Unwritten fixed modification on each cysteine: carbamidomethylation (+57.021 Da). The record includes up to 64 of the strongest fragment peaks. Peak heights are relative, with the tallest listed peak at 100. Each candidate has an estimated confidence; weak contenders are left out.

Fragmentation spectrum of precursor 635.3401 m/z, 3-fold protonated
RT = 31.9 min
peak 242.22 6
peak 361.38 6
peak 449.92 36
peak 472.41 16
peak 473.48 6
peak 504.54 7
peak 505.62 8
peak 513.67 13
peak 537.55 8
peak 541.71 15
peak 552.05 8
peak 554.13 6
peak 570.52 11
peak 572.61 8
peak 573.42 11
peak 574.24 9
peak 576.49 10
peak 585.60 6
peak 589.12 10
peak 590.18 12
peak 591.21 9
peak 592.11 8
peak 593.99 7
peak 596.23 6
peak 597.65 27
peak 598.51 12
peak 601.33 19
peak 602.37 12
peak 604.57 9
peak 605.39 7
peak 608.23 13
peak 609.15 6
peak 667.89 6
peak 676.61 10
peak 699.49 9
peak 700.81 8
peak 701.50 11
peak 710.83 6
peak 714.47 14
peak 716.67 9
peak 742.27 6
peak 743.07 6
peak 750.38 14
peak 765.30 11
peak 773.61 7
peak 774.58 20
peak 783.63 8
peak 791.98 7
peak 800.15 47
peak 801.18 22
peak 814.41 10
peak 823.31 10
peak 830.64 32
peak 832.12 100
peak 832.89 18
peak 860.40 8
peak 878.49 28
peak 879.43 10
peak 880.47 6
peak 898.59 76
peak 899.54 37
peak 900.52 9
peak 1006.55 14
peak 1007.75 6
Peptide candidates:
  LKDM(+15.99)TCLKPSIESPLR, probability 0.99
Theoretical neutral mass: 1902.9907 Da; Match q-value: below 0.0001; Protein match: Matrix-remodeling-associated protein 5 (MXRA5, Q9NR99); Observed mass: 1902.998 Da; Stretches of unproven order: L1-K2, P9-S10, S13-R16
Peaks accounted for: 242.22 is b2 | 449.92 is y8++ | 472.41 is y4 | 473.48 is y4 isotope | 570.52 is y10++ | 601.33 is y5 | 605.39 is b5 | 700.81 is y12++ | 714.47 is y6 | 765.30 is b6 | 774.58 is y13++ | 800.15 is b14-H2O++ | 832.12 is y14++ | 860.40 is b7-H2O | 878.49 is b7 | 879.43 is b7 isotope | 898.59 is y8 | 899.54 is y8 isotope | 1006.55 is b8

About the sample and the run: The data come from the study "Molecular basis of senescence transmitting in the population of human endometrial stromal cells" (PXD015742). Sample: Homo sapiens. Digestion: trypsin. Instrument = LTQ Orbitrap Velos. Fragments were measured at unit resolution, so match them within 0.5 m/z.